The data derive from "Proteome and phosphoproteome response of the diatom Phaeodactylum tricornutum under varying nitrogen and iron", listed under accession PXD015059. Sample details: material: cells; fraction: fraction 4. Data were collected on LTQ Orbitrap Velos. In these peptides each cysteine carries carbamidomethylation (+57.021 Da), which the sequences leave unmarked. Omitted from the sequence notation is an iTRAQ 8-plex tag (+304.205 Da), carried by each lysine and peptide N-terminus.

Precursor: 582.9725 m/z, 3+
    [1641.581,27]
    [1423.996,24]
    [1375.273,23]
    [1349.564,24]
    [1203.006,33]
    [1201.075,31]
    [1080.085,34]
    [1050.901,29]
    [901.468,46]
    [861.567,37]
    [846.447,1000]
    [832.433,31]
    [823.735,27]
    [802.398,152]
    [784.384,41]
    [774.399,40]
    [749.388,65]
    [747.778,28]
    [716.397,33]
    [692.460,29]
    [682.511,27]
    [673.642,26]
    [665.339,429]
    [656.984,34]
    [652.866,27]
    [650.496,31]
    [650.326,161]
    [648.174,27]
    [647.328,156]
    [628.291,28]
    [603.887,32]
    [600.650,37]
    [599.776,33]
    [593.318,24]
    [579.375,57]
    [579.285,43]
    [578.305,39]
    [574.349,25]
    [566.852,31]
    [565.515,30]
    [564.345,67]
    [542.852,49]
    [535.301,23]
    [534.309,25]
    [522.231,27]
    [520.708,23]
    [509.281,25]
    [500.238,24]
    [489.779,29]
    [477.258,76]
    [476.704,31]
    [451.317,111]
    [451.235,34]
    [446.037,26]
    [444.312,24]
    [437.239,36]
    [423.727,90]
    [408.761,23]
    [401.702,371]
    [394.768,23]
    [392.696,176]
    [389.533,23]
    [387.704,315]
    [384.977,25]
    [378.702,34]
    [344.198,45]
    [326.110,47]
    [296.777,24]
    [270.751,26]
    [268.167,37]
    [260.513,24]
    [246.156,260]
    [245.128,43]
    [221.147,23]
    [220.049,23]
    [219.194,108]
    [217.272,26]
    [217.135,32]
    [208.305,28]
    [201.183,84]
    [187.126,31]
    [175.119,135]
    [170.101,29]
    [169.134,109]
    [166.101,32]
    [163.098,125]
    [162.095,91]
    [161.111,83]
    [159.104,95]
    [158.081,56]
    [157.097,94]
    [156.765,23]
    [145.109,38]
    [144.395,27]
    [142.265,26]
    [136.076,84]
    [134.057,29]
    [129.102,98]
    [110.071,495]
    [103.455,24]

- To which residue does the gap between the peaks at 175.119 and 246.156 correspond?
  Observed 71.037, residue mass 71.037, matched to alanine (A).

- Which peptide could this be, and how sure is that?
  - GDTSHVPVAAFDAR: 99%

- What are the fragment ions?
  175.119 is y1 | 246.156 is y2 | 579.285 is y5 | 650.326 is y6 | 749.388 is y7 | 846.447 is y8 | 423.727 is y8(2+) | 477.258 is b2 | 578.305 is b3 | 665.339 is b4 | 802.398 is b5 | 401.702 is b5(2+) | 901.468 is b6 | 451.235 is b6(2+) | 647.328 is b4-18 | 784.384 is b5-18 | 392.696 is b5-18(2+) | 774.399 is a5 | 268.167 is internal PVA | 110.071 is imm. H

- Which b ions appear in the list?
  b2, b3, b4, b5 and b6.

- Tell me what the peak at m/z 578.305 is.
  m/z 578.305: b3, the first 3 residues (GDT), charge 1+.